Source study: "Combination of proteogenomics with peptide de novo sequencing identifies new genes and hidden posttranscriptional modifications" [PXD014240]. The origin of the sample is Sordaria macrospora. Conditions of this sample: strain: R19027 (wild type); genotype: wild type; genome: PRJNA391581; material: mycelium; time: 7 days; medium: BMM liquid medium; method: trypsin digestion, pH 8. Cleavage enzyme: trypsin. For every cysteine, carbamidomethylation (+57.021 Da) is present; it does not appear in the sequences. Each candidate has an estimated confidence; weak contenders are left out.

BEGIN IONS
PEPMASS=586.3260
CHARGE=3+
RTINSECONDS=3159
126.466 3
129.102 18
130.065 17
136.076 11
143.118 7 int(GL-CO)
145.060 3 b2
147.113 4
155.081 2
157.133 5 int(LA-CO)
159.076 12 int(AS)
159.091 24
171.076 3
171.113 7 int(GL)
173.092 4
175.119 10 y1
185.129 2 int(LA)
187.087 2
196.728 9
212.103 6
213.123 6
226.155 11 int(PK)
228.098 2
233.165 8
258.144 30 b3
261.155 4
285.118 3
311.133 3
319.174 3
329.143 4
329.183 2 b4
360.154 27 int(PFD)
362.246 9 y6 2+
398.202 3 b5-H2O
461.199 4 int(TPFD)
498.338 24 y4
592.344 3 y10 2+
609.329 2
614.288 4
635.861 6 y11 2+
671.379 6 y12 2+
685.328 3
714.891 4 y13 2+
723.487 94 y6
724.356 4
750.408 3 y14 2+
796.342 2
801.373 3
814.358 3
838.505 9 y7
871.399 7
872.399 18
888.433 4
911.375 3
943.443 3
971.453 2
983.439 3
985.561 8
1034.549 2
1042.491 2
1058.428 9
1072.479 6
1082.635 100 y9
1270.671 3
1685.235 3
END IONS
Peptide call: SGLASASTPFDPKPLIR, almost certain, 99%
Elemental formula: C79H129N21O24
Error: +2.4 ppm
Intensity explained: 63%
Backbone bonds with an ion: 11 of 16
Order taken from the database: S1-G2, P9-F10, P12-K13, P14-I16